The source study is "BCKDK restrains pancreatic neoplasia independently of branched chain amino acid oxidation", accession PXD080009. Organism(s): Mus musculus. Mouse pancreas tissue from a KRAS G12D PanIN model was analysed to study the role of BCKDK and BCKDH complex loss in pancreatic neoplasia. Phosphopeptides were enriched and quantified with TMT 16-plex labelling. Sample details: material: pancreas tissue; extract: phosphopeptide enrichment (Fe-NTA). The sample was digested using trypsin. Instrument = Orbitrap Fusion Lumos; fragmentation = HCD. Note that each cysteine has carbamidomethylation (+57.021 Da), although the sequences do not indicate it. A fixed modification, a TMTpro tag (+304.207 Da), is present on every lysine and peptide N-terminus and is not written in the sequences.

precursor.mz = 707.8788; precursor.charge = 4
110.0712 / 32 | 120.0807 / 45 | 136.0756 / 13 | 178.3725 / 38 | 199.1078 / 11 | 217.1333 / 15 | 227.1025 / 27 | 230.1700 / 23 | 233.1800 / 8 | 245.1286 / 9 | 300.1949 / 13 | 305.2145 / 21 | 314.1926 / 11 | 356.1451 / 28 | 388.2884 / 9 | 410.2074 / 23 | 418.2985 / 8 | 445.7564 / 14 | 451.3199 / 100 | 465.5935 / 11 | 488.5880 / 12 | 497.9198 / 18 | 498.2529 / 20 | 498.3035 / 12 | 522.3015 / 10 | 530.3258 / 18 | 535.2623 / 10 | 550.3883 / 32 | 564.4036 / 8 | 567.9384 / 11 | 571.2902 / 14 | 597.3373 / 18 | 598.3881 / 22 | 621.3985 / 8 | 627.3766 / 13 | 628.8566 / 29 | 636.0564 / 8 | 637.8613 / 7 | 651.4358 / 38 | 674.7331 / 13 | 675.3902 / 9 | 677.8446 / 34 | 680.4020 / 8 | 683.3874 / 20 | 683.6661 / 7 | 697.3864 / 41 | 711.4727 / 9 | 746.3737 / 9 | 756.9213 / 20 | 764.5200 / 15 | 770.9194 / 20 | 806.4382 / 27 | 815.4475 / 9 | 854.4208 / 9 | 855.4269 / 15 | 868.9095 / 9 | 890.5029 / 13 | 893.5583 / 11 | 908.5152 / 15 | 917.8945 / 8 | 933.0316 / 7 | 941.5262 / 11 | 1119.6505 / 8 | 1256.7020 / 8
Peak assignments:
m/z 110.07: immonium H
m/z 120.08: immonium F
m/z 199.11: internal-PE-CO
m/z 227.10: internal-PE
m/z 305.21: cleaved tag
m/z 356.15: internal-PEE
m/z 451.32: y1
m/z 497.92: b9 3+
m/z 498.25: b9 3+ 13C
m/z 522.30: b6-H3PO4 2+
m/z 550.39: y2
m/z 571.29: b6 2+
m/z 628.86: b8-H3PO4 2+
m/z 651.44: y3
m/z 677.84: b8 2+
m/z 683.39: p-H3PO4 4+
m/z 697.39: b9-H3PO4 2+
m/z 746.37: b9 2+
m/z 764.52: y4
m/z 770.92: b10-H3PO4 2+
m/z 806.44: b11-H3PO4 2+
m/z 855.43: b11 2+
m/z 893.56: y5
m/z 1119.65: y7
m/z 1256.70: b8-H3PO4
Candidate peptides:
  WRVS(ph)LDVNHFAPEELTVK - firm, 99%
Mods: phosphorylation on S4; Formula: C114[13C]14H201N28[15N]4O37P; Precursor error: -2.1 ppm; Share of listed intensity explained: 56%; Bond coverage: 9 of 17; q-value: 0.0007; Source protein: Heat shock protein beta-1 (Hspb1, P14602); Organism: Mus musculus; Neutral mass: 2827.486 Da